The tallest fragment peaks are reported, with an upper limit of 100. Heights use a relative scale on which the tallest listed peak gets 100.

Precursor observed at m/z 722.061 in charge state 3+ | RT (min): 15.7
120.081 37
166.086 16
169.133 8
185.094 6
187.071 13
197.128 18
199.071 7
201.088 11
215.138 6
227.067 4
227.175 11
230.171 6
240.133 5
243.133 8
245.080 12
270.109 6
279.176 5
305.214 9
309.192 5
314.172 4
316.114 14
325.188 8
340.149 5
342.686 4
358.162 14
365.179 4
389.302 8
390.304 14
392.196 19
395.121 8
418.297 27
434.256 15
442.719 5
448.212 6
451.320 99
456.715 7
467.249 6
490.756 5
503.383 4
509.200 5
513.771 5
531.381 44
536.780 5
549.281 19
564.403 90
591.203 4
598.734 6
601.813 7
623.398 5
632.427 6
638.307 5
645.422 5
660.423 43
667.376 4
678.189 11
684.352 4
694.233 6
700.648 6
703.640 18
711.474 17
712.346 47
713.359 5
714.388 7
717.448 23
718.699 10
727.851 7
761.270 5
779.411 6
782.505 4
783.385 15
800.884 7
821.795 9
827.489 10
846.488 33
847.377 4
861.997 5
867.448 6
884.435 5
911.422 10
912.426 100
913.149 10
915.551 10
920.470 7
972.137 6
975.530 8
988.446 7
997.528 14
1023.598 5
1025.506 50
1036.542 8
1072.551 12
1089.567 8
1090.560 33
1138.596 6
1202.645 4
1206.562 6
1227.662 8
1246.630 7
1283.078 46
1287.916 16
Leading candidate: [TMTpro]-EN[Deamidated]YAELLEDAFLK[TMTpro], probability 0.99
Intensity explained: 40%
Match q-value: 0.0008
Organism: Homo sapiens
Peaks accounted for:
b5: 912.426
y1: 451.320
y2: 564.403
b6: 1025.506
b3: 712.346
F immonium: 120.081
b2: 549.281
y3: 711.474
b4: 783.385
b1: 434.256
internal EDA: 316.114
internal LED: 358.162
intact tag: 305.214
b7: 1138.596
a5: 884.435
internal LED-H2O: 340.149
y4: 782.505
internal AEL: 314.172
a3: 684.352

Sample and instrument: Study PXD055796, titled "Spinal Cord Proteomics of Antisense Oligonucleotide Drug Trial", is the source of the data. Species: Homo sapiens. Sample details: run type: fraction series; material: spinal cord tissue; extract: high-pH reversed-phase peptide fraction; fraction: 62. The proteins had been digested by trypsin. The instrument in this experiment was Orbitrap Astral; ions were fragmented by HCD.